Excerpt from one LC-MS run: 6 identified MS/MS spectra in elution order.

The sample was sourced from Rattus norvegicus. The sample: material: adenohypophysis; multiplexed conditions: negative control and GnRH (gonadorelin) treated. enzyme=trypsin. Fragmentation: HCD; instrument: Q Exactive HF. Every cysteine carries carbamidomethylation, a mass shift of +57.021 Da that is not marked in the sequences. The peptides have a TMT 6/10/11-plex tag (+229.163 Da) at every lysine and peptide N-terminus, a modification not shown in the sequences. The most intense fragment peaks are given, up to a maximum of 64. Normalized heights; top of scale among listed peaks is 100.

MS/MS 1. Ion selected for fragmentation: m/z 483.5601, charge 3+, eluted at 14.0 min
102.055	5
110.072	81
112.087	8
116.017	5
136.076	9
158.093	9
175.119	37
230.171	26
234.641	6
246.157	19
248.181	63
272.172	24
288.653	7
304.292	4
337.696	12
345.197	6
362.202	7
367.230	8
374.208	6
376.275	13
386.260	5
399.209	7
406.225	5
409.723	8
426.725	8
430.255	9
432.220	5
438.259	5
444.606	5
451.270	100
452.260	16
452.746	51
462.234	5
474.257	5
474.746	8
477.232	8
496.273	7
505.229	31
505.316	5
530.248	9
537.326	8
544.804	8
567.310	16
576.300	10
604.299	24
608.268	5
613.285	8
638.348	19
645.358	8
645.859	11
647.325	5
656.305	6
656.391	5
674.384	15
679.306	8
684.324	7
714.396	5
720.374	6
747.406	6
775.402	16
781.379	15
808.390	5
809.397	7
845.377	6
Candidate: DCVPAM(ox)MHSR
ID confidence: 90%
Other candidates: DCVPAMM(ox)HSR 10%
Peak assignments (first sequence): 175.119: y1, 399.209: y3, 530.248: y4, 845.377: y7, 345.197: b1, 505.229: b2, 604.299: b3, 158.093: y1-NH3, 613.285: y5-CH4SO, 684.324: y6-CH4SO, 781.379: y7-CH4SO, 477.232: a2, 576.300: a3, 110.072: Imm-H, 112.087: Imm-R-NH3, 230.171: whole tag

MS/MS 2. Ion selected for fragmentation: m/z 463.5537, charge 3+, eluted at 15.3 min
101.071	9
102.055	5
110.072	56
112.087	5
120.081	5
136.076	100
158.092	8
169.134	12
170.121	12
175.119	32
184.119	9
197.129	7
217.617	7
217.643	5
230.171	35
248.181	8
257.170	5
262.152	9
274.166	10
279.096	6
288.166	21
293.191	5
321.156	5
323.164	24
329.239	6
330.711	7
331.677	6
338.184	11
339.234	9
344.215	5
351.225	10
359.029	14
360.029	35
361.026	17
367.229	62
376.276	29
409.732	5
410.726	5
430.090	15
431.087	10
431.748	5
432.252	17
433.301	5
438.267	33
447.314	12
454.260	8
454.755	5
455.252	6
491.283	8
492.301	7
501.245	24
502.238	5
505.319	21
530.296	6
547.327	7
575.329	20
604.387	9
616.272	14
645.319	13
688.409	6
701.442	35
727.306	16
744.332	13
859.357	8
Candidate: HYDQDYYR
ID confidence: 99%
Peak assignments: 175.119: y1, 338.184: y2, 501.245: y3, 616.272: y4, 744.332: y5, 859.357: y6, 367.229: b1, 184.119: b1++, 530.296: b2, 645.319: b3, 323.164: b3++, 158.092: y1-NH3, 321.156: y2-NH3, 727.306: y5-NH3, 339.234: a1, 279.096: internal YD, 101.071: Imm-Q, 110.072: Imm-H, 112.087: Imm-R-NH3, 136.076: Imm-Y, 230.171: whole tag

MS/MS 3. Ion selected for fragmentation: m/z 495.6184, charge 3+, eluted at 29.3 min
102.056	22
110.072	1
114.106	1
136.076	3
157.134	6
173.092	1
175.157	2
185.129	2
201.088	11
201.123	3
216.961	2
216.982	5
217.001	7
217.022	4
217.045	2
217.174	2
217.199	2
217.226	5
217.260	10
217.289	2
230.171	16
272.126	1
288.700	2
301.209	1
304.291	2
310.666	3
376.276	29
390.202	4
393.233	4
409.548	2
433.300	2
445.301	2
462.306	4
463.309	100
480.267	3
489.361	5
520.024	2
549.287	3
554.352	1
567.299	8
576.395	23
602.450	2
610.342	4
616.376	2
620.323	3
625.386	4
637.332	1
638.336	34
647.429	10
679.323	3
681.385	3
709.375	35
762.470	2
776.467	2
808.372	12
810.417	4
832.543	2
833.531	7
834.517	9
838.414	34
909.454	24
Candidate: YSSAAEAISK
ID confidence: 99%
Peak assignments: 376.276: y1, 463.309: y2, 576.395: y3, 288.700: y3++, 647.429: y4, 776.467: y5, 393.233: b1, 480.267: b2, 567.299: b3, 638.336: b4, 709.375: b5, 838.414: b6, 909.454: b7, 445.301: y2-H2O, 549.287: b3-H2O, 620.323: b4-H2O, 610.342: a4, 810.417: a6, 157.134: internal AI-CO, 173.092: internal AE-CO, 185.129: internal AI, 201.088: internal AE, 201.123: internal IS, 272.126: internal AAE, 102.056: Imm-E, 136.076: Imm-Y, 230.171: whole tag

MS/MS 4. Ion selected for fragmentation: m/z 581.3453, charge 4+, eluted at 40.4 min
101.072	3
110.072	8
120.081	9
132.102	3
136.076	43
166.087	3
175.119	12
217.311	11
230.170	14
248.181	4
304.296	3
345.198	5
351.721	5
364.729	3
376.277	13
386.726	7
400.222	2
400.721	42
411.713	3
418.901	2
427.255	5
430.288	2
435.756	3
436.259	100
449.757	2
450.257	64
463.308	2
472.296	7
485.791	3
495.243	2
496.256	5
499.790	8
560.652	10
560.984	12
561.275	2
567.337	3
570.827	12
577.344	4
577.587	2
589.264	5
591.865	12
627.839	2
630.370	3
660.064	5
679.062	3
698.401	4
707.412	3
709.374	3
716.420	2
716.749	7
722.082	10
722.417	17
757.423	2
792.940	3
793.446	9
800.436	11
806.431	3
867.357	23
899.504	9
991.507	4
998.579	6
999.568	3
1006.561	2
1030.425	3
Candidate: DSHKVDNYLKFLR
ID confidence: 95%
Peak assignments: 175.119: y1, 591.865: y7++, 660.064: y12+++, 345.198: b1, 570.827: b6++, 627.839: b7++, 418.901: b7+++, 709.374: b8++, 679.062: b11+++, 716.749: b12+++, 110.072: Imm-H, 120.081: Imm-F, 136.076: Imm-Y, 230.170: whole tag

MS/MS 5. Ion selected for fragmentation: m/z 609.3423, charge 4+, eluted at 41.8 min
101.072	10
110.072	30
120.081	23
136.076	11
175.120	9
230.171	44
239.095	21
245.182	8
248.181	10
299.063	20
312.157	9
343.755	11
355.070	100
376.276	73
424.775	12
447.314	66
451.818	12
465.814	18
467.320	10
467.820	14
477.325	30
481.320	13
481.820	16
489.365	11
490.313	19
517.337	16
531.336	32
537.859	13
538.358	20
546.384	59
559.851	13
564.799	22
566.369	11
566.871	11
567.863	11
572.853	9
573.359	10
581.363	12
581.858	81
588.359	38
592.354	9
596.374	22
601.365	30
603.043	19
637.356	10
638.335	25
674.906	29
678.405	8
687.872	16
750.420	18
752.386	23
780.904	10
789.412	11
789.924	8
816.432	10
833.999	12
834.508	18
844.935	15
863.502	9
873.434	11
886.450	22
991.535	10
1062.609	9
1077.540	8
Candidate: FVTTPSEHFVEGQTVVAK
ID confidence: 99%
Peak assignments: 376.276: y1, 447.314: y2, 546.384: y3, 678.405: b4, 991.535: b7, 564.799: b8++, 638.335: b9++, 687.872: b10++, 752.386: b11++, 780.904: b12++, 844.935: b13++, 886.450: b14-H2O++, 101.072: Imm-Q, 110.072: Imm-H, 120.081: Imm-F, 230.171: whole tag

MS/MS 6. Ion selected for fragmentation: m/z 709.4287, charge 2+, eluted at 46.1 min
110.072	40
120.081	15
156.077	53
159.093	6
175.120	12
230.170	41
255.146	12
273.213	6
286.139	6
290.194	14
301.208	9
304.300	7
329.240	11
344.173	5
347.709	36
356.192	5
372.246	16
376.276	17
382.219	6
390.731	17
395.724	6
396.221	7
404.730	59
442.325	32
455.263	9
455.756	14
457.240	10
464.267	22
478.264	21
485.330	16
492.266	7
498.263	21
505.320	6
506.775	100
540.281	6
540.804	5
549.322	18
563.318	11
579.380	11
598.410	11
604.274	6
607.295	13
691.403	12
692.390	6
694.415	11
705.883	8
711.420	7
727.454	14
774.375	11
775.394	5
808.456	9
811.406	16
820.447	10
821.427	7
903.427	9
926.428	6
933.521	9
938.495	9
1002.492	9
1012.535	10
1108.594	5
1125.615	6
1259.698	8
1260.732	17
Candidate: AAILEWEK
ID confidence: 90%
Peak assignments: 376.276: y1, 505.320: y2, 691.403: y3, 820.447: y4, 933.521: y5, 301.208: b1, 372.246: b2, 485.330: b3, 598.410: b4, 727.454: b5, 273.213: a1, 159.093: Imm-W, 230.170: whole tag